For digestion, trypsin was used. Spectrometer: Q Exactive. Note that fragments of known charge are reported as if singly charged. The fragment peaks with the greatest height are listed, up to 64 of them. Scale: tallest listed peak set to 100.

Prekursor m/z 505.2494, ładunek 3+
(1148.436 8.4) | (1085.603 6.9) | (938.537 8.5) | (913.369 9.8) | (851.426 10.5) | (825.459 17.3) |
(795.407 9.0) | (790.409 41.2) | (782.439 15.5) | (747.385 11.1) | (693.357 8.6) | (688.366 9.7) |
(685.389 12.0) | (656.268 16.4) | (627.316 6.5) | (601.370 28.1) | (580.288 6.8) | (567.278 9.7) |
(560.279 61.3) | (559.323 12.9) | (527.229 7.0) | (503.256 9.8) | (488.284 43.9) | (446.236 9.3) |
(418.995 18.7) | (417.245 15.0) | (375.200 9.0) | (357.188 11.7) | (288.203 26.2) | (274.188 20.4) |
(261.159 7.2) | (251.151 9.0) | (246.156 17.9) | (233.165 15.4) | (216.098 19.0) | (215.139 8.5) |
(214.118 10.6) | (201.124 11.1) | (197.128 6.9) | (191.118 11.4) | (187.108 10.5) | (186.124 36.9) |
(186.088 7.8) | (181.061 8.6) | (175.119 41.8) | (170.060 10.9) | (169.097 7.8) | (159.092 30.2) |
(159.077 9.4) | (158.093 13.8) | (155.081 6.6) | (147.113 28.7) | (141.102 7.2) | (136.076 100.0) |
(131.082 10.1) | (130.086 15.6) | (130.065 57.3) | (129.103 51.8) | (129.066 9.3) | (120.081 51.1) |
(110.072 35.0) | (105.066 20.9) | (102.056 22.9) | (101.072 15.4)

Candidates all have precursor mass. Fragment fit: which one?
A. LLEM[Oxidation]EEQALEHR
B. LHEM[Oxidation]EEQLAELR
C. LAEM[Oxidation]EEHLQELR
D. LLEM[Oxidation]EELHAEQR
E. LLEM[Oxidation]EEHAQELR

Chosen: B (LHEM[Oxidation]EEQLAELR).

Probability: 99%
Interpreted peaks:
immonium Q	101.072
immonium E	102.056
immonium H	110.072
y1-NH3	158.093
y1	175.119
b2	251.151
y2	288.203
y3	417.245
y4	488.284
b4	527.229
y5	601.370
b5	656.268
b7	913.369